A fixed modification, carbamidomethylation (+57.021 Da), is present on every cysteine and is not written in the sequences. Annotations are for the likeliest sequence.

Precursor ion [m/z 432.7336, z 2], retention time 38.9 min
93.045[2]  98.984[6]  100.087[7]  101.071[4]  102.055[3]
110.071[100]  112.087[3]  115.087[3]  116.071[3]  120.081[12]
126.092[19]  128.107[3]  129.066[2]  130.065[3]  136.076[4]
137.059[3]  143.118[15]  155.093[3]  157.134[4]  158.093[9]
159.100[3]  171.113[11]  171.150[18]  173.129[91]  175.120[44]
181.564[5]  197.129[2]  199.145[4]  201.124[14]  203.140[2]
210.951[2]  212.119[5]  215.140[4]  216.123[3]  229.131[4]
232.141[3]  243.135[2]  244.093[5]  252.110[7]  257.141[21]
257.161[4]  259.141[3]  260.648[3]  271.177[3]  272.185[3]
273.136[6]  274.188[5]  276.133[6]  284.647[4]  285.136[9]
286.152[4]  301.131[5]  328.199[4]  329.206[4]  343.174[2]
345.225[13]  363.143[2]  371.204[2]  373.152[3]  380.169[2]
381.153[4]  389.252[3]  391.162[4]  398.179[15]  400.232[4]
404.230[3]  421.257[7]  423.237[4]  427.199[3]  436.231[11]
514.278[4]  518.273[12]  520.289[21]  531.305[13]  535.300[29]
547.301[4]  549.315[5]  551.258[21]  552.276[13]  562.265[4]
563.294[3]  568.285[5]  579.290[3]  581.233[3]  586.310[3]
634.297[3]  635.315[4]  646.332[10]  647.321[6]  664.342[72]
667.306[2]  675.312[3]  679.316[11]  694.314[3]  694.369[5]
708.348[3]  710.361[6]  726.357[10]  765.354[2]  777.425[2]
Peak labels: 102.055: E immonium, 112.087: R-NH3 immonium, 120.081: F immonium, 158.093: y1-NH3, 173.129: a2, 175.120: y1, 201.124: b2, 257.161: y2-NH3, 274.188: y2, 373.152: internal ENF-H2O, 391.162: internal ENF, 404.230: y3-NH3, 421.257: y3, 518.273: y4-NH3, 535.300: y4, 646.332: y5-H2O, 647.321: y5-NH3, 664.342: y5, 777.425: y6
Possible peptides:
* SLENFVR (0.99)
Mods: none; Chemical formula: C38H61N11O12; Mass error: +2.9 ppm; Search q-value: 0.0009; Organism: Saccharomyces cerevisiae; Order not fixed by the main ion series: none

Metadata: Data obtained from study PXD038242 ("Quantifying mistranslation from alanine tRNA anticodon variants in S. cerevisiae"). Species sampled: Saccharomyces cerevisiae. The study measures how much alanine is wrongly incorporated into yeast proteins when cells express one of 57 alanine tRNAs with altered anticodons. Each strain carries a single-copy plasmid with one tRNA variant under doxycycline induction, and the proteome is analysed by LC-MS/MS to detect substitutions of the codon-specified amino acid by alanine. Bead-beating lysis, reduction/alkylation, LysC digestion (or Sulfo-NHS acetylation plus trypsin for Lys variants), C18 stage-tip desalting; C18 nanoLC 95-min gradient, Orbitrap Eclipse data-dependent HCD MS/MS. The sample: material: cells; medium: medium lacking leucine and uracil. The digesting enzyme was trypsin. Spectra were recorded on Orbitrap Eclipse using HCD fragmentation.